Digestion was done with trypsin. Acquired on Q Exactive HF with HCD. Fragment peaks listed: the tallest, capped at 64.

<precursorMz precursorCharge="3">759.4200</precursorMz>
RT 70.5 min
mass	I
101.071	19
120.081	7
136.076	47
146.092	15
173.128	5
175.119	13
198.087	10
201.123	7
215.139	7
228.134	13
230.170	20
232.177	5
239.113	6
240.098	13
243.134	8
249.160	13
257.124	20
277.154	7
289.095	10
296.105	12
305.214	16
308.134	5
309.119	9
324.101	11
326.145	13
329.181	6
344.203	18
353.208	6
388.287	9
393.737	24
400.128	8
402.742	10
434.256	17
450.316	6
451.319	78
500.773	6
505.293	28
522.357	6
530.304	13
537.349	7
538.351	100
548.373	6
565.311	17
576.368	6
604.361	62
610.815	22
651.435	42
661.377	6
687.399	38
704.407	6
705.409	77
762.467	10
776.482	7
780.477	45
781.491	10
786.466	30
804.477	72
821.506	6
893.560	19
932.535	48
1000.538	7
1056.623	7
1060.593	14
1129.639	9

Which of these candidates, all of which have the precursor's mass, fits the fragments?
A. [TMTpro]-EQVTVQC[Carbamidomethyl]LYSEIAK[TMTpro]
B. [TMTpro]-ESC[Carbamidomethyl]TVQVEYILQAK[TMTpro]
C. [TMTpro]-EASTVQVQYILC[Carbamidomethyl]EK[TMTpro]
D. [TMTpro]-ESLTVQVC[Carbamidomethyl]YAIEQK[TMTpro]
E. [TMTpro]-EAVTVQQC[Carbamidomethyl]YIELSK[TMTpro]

Result: E, [TMTpro]-EAVTVQQC[Carbamidomethyl]YIELSK[TMTpro].

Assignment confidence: secure
Assignments: 451.32 is y1; 538.35 is y2; 651.44 is y3; 780.48 is y4; 893.56 is y5; 1056.62 is y6; 434.26 is b1; 505.29 is b2; 604.36 is b3; 705.41 is b4; 804.48 is b5; 932.54 is b6; 1060.59 is b7; 762.47 is y4-H2O; 687.40 is b4-H2O; 786.47 is b5-H2O; 576.37 is a3; 776.48 is a5; 173.13 is internal VT-CO; 201.12 is internal VT; 215.14 is internal IE-CO; 228.13 is internal VQ; 243.13 is internal IE; 249.16 is internal YI-CO; 257.12 is internal QQ; 277.15 is internal YI; 289.10 is internal QC[Carbamidomethyl]; 296.11 is internal C[Carbamidomethyl]Y-CO; 324.10 is internal C[Carbamidomethyl]Y; 329.18 is internal TVQ; 101.07 is Q immonium; 136.08 is Y immonium; 305.21 is intact tag